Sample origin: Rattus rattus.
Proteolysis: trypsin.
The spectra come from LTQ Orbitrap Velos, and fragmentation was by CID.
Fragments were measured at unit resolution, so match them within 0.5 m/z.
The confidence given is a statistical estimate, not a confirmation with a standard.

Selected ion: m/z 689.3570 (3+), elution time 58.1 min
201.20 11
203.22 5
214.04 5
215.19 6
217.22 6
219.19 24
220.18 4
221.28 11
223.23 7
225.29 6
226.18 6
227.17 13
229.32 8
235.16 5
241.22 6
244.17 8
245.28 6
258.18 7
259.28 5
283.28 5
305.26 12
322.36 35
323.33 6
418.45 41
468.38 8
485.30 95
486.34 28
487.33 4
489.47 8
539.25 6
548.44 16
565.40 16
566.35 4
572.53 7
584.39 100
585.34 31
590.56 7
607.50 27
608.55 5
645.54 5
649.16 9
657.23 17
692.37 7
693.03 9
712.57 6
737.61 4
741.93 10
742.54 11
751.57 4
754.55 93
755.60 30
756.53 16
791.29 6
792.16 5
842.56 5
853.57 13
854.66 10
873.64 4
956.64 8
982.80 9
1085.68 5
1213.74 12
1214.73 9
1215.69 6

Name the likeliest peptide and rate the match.
[iTRAQ8plex]-LFM[Oxidation]EDQEVAVVYFR
P(correct): 99%
Next best: none found

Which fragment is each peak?
322.36 -> y2 | 485.30 -> y3 | 584.39 -> y4 | 754.55 -> y6 | 853.57 -> y7 | 751.57 -> y12(2+) | 418.45 -> b1 | 565.40 -> b2 | 712.57 -> b3 | 956.64 -> b5 | 1213.74 -> b7 | 607.50 -> b7(2+) | 657.23 -> b8(2+) | 692.37 -> b9(2+) | 741.93 -> b10(2+) | 305.26 -> y2-NH3 | 468.38 -> y3-NH3 | 548.44 -> b2-NH3 | 486.34 -> y3 13C | 585.34 -> y4 13C | 755.60 -> y6 13C | 1214.73 -> b7 13C

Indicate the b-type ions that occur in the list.
b1, b2, b3, b5, b7, b8, b9 and b10.

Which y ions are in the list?
y2, y3, y4, y6, y7 and y12.